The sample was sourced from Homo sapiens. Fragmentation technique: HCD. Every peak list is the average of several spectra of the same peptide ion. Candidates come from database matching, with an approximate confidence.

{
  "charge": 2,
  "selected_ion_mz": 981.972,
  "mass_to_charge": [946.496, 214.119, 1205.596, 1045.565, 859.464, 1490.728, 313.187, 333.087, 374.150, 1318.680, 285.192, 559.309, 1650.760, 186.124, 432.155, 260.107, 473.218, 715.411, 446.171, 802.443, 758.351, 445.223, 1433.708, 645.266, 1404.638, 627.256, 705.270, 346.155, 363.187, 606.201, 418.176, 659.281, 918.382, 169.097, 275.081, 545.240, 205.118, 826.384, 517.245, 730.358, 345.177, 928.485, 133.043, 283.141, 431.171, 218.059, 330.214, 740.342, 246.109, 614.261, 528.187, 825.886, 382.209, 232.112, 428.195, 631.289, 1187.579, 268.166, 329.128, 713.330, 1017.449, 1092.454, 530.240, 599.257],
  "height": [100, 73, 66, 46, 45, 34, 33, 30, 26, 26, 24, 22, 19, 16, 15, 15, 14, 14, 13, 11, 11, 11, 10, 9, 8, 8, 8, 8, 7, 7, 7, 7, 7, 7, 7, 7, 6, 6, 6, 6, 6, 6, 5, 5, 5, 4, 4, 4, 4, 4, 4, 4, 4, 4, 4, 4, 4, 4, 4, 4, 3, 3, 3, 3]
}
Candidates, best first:
1. GGVVC[+57.0215]GDLC[+57.0215]VSGSRPVTGSV, near certain
Mods: carbamidomethylation on C5 and carbamidomethylation on C9 | Theoretical neutral mass: 1961.9299 Da | Order not fixed by the main ion series: G1-V3, P15-V16, T17-G18, S19-V20
Peak assignments:
- imm(C(cam)), 133.043
- a3, 186.124
- y2, 205.118
- b3, 214.119
- internal-C[+57.0215]G, 218.059
- internal-VC[+57.0215]-CO, 232.112
- internal-TGS, 246.109
- internal-VC[+57.0215], 260.107
- a4, 285.192
- b4, 313.187
- internal-C[+57.0215]GD, 333.087
- y4-H2O, 345.177
- y4, 363.187
- internal-VC[+57.0215]GD, 432.155
- a5, 445.223
- internal-C[+57.0215]GDL, 446.171
- b5, 473.218
- b6, 530.240
- y6, 559.309
- b7-H2O, 627.256
- b7, 645.266
- y7, 715.411
- a8, 730.358
- b8-H2O, 740.342
- b8, 758.351
- y8, 802.443
- y16 2+, 825.886
- y16 2+ M+1, 826.384
- y9, 859.464
- b9, 918.382
- y10-H2O, 928.485
- y10, 946.496
- b10, 1017.449
- y11, 1045.565
- y12-H2O, 1187.579
- y12, 1205.596
- y13, 1318.680
- b14, 1404.638
- y14, 1433.708
- y15, 1490.728
- y16, 1650.760